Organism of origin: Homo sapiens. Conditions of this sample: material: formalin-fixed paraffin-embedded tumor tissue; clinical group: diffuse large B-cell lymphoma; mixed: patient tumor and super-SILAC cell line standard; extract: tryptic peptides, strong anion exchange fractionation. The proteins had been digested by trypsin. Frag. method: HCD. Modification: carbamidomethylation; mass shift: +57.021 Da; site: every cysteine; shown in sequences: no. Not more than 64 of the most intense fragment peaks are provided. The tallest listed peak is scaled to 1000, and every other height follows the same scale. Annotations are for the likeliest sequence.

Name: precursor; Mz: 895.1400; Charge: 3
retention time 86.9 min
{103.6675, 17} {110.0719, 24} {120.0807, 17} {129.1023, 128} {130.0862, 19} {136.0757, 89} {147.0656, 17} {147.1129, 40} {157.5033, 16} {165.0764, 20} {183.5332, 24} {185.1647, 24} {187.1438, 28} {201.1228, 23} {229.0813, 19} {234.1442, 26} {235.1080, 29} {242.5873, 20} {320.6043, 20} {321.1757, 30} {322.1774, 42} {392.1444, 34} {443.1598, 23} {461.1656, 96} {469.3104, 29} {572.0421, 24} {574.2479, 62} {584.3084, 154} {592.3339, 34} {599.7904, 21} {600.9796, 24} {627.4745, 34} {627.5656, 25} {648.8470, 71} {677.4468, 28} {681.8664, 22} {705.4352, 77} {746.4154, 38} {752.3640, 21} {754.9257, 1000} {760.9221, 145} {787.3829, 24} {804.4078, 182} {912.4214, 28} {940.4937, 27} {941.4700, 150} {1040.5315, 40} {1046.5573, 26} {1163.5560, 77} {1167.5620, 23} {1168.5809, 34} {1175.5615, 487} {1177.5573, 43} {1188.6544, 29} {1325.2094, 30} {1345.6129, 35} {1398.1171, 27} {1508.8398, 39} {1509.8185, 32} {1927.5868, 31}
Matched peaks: {"147.11": "y1", "234.14": "y2", "321.18": "y3", "592.33": "y6", "804.41": "y8", "941.47": "y9", "1040.53": "y10", "1168.58": "y11", "648.85": "y12^2+", "1508.84": "y14", "754.93": "y14^2+", "1175.56": "b9", "940.49": "b15^2+", "1046.56": "b17^2+", "129.10": "y1-H2O", "130.09": "y1-NH3", "787.38": "y8-NH3", "746.42": "y14-NH3^2+", "201.12": "SI internal", "469.31": "VLKQ internal", "110.07": "Imm-H", "136.08": "Imm-Y"}
Best candidate: [+42.0106]-ESYSIYVYKVLKQVHPDTGISSK
Match confidence: highly likely, 90%
PTMs: acetylation on the N-terminus
Precursor mass error: +2.9 ppm
Matched intensity: 64%
Bonds covered: 10 of 22